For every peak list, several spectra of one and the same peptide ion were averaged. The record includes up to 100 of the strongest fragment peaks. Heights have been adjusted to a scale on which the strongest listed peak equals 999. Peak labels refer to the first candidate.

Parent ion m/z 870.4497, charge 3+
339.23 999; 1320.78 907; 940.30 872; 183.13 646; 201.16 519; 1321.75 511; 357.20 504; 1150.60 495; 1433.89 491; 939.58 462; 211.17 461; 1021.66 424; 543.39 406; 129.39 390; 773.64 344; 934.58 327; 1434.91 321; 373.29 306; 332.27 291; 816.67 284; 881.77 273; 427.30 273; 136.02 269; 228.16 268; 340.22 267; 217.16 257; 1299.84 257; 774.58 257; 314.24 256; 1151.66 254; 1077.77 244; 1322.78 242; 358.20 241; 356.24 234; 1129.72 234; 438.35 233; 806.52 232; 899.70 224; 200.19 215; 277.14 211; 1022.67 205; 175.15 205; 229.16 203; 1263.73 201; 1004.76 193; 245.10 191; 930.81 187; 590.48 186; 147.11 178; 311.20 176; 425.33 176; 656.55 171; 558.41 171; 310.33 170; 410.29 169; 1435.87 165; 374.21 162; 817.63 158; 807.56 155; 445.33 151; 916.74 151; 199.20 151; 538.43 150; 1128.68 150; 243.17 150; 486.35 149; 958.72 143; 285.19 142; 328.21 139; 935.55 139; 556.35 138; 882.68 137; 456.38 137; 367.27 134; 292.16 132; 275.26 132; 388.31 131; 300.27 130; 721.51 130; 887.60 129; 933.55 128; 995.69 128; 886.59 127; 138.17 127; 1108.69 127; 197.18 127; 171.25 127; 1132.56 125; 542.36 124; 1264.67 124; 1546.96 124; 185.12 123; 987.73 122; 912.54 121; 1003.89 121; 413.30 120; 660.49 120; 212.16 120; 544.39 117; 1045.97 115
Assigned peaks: b_3-H2O+ (339.23) | y_13+ (1320.78) | a_2+ (201.16) | y_13+ isotope (1321.75) | b_3+ (357.20) | y_11+ (1150.60) | y_14+ (1433.89) | y_18++ (939.58) | b_2-H2O+ (211.17) | y_10+ (1021.66) | y_9+ (934.58) | y_14+ isotope (1434.91) | y_11+ isotope (1151.66) | y_20++ (1077.77) | b_4-H2O+ (438.35) | y_7+ (806.52) | y_10+ isotope (1022.67) | y_12+ (1263.73) | y_5+ (590.48) | y_1+ (147.11) | y_7+ isotope (807.56) | y_4-NH3+ (486.35) | y_9+ isotope (935.55) | b_4+ (456.38) | y_2+ (275.26) | y_3+ (388.31) | b_13-H2O++ (721.51) | y_2++ (138.17) | y_12+ isotope (1264.67) | y_15+ (1546.96)
Possible peptides:
1. EVQVFEPFSILGLESGASESDIKK (confidence 0.99)
Modified residues: none
Formula: C117H185N27O40
Monoisotopic mass: 2608.3272 Da
Explained intensity: 40%
Bond coverage: 15 of 23
Residues the ladder does not order: E1-Q3, F5-E6, P7-S9, G16-A17, S18-E19, S20-D21

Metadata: Organism of origin: Zea mays. The experiment used HCD for fragmentation. Expect fragment mass errors of up to 0.5 m/z.